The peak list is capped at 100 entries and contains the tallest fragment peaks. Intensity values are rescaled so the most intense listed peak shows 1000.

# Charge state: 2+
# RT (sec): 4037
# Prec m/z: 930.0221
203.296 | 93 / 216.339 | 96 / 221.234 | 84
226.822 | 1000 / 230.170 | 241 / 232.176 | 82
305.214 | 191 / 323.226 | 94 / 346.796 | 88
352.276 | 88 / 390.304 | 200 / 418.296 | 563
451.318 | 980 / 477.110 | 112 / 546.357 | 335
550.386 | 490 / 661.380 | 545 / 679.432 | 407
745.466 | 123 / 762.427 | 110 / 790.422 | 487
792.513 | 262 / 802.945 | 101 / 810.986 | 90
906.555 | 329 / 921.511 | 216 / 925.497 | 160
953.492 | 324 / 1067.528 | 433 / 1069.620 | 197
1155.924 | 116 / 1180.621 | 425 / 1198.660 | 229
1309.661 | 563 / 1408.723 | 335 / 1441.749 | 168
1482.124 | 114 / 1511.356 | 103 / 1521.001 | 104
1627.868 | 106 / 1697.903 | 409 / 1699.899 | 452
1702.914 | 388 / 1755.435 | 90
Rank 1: [TMTpro]-LQDEYNLEVK[TMTpro] (high)
Chemical formula: C71[13C]14H137N15[15N]4O26
Calculated monoisotopic mass: 1858.0333 Da
Matched intensity: 66%
Backbone bonds with an ion: 9 of 9
Taxon: Bdellovibrio bacteriovorus
Labelled peaks: [(451.32, "y1"), (550.39, "y2"), (679.43, "y3"), (792.51, "y4"), (906.56, "y5"), (1069.62, "y6"), (1198.66, "y7"), (1441.75, "y9"), (418.30, "b1"), (546.36, "b2"), (661.38, "b3"), (790.42, "b4"), (953.49, "b5"), (1067.53, "b6"), (1180.62, "b7"), (1309.66, "b8"), (1408.72, "b9"), (390.30, "a1"), (762.43, "a4"), (925.50, "a5"), (921.51, "parent-NH3++"), (305.21, "intact tag")]

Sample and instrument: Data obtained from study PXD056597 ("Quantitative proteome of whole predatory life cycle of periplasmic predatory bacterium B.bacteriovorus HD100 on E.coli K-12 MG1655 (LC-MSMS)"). The sample was sourced from Bdellovibrio bacteriovorus HD100. Sample details: strain: HD100 and K-12 MG1655; material: cell pellet; genotype: wild type; medium: Ca/HEPES buffer. Proteolysis: trypsin. Instrument of acquisition: Orbitrap Fusion Lumos.